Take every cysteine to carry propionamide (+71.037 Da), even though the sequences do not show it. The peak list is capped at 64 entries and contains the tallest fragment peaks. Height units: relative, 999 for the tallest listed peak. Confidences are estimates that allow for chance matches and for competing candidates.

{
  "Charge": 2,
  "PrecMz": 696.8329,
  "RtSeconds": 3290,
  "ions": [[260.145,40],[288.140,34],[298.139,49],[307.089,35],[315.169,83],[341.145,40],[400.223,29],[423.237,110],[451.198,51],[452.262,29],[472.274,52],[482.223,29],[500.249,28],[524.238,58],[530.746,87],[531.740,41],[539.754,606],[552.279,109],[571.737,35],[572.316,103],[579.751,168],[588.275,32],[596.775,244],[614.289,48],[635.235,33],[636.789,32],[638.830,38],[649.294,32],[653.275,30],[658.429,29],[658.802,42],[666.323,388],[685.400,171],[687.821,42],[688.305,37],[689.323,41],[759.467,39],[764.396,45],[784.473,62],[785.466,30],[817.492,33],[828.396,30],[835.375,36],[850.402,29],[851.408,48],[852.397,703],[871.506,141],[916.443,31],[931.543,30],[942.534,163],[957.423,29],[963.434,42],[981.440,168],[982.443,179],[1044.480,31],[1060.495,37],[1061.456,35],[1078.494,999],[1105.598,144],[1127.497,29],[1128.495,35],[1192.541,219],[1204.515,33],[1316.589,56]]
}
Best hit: SLNPEWNETFR
Reliability: high, 99%
Mods: none; Chemical formula: C62H89N17O20; Theoretical neutral mass: 1391.6470 Da; Bonds covered: 7 of 10; Source protein: Protein kinase C beta type (PRKCB, P05771); Protein's organism: Homo sapiens; Precursor neutral mass: 1391.651 Da; Residues whose order the peaks leave open: S1-L2, T9-R11
Fragment matches:
- y8, 1078.49
- y6, 852.40
- y8^2, 539.75
- y5, 666.32
- y9^2, 596.78
- y9, 1192.54
- y7 M+1, 982.44
- y7, 981.44
- y3, 423.24
- y4, 552.28
- y8-H2O^2, 530.75
- b3, 315.17
- b5-NH3, 524.24
- b3-NH3, 298.14
- y7-H2O, 963.43
- internal NPE, 341.15
- y8-H2O, 1060.50
- y6-NH3, 835.38
- y5-NH3, 649.29
- y7-H2O^2, 482.22

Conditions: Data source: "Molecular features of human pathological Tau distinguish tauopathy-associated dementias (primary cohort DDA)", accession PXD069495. The sample was obtained from Homo sapiens. The sample: material: cerebral cortex; clinical group: chronic traumatic encephalopathy; extract: sarkosyl-insoluble fraction. enzyme=trypsin. Spectra were acquired on timsTOF Pro.